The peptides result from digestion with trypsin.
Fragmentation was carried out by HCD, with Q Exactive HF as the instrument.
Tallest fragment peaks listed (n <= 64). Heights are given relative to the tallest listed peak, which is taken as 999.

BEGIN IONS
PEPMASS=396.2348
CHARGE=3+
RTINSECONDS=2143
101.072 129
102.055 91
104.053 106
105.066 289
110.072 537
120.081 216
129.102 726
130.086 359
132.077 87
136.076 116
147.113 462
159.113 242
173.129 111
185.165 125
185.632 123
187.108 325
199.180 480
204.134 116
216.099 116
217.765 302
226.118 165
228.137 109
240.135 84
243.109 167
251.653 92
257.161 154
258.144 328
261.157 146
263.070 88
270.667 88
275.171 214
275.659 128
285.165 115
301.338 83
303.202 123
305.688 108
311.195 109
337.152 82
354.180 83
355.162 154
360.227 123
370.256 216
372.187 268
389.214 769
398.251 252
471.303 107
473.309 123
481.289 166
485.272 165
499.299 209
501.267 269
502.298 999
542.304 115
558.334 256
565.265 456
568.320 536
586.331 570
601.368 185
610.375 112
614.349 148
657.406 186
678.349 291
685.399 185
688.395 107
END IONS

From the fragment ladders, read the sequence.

The neutral mass calculated from the precursor m/z 396.2348 and charge 3+ is 1185.683 Da.

y series | from C-terminus | start H2O + H+ (19.018):
y1 147.113: +128.095 = K
y2 275.171: +128.058 = Q
y3 389.214: +114.043 = N
y4 502.298: +113.084 = L/I
y5 601.368: +99.070 = V
y6 688.395: +87.027 = S
Subtracting the last y ion from MH+: 498.29 = residues not identified by this step

The b ladder begins at 1.007 (a proton) and is read from the N-terminus:
b? 285.165: +284.158 = a gap that could be Q + R
b? 398.251: +113.086 = L/I
b? 499.299: +101.048 = T
b? 586.331: +87.032 = S
b? 685.399: +99.068 = V

These singly charged ions give only part of the sequence: [284.158]LTSVLNQK. Leu and Ile weigh the same, so both are written L.

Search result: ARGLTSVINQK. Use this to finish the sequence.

Gap 284.158 -> ARG (284.160)
Peptide mass: 1185.683 Da (calculated).

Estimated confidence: near certain, 99%
Interpreted peaks:
147.113 → y1
275.171 → y2
389.214 → y3
502.298 → y4
251.653 → y4(2+)
601.368 → y5
688.395 → y6
558.334 → y10(2+)
285.165 → b3
398.251 → b4
499.299 → b5
586.331 → b6
685.399 → b7
129.102 → y1-H2O
130.086 → y1-NH3
257.161 → y2-H2O
258.144 → y2-NH3
372.187 → y3-NH3
485.272 → y4-NH3
481.289 → b5-H2O
568.320 → b6-H2O
370.256 → a4
471.303 → a5
657.406 → a7
159.113 → SV-CO internal
187.108 → SV internal
243.109 → NQ internal
101.072 → imm. Q